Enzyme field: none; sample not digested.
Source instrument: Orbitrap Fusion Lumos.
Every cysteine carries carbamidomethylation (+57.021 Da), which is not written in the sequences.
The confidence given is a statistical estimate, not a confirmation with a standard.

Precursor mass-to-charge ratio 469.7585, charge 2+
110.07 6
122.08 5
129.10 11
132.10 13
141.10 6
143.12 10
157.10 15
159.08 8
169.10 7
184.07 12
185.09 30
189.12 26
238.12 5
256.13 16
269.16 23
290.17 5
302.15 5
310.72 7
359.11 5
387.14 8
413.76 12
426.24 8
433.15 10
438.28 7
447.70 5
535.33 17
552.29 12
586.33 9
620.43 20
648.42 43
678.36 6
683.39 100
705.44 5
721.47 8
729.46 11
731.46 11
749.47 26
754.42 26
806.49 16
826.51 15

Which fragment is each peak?
y1 (132.10) | y2 (269.16) | y5 (586.33) | y6 (683.39) | y7 (754.42) | y8^2 (426.24) | b2 (185.09) | b3 (256.13) | b3-H2O (238.12) | a2 (157.10) | internal PGF (302.15) | internal PGFIH (552.29) | imm. H (110.07)

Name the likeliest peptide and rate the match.
1. SPAPGFIHL: 0.99
Probably mixed in: APRLPITGL, 2+, precursor 469.29. Ions: b2 (169.10) | y2 (189.12) | y3 (290.17) | b4 (438.28) | b5 (535.33) | b6 (648.42) | b7 (749.47) | b8 (806.49)